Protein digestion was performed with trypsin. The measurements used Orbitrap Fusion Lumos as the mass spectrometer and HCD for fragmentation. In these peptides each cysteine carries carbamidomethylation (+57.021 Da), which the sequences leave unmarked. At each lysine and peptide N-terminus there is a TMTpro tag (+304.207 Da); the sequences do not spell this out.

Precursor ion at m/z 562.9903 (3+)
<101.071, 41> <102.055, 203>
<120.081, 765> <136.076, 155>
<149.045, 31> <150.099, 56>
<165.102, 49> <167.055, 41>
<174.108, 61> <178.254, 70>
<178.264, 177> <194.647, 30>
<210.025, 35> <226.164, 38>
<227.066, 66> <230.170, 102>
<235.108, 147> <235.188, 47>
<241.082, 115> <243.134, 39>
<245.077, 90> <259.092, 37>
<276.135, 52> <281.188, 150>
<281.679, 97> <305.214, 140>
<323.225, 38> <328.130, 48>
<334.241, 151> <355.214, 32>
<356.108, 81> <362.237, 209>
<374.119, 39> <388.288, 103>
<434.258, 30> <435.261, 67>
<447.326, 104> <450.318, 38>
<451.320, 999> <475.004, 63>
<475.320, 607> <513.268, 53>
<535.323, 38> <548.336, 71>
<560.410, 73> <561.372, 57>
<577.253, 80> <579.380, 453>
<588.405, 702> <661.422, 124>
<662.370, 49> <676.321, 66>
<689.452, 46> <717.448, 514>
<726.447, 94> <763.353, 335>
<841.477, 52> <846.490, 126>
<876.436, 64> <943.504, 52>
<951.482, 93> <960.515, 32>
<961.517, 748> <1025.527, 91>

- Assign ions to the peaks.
  451.32 y1
226.16 y1++
579.38 y2
726.45 y3
841.48 y4
362.24 b1
475.32 b2
588.41 b3
717.45 b4
846.49 b5
961.52 b6
561.37 y2-H2O
281.68 y2-NH3++
355.21 y3-NH3++
943.50 b6-H2O
334.24 a1
447.33 a2
560.41 a3
689.45 a4
227.07 internal-ED-H2O
241.08 internal-EE-H2O
243.13 internal-LE
245.08 internal-ED
259.09 internal-EE
276.14 internal-FQ
356.11 internal-EED-H2O
374.12 internal-EED
101.07 Imm-Q
102.06 Imm-E
120.08 Imm-F
305.21 whole tag

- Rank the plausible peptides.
  GLLEEDFQK
Assignment confidence: 99%

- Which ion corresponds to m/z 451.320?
  The annotation at m/z 451.320 is y1, which stands for the last residue (K), charge 1+.

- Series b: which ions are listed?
  b1, b2, b3, b4, b5 and b6.

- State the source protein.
  Serine hydroxymethyltransferase, cytosolic (Shmt1, P50431), residues 406 to 414.

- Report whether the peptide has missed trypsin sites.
  Zero missed sites.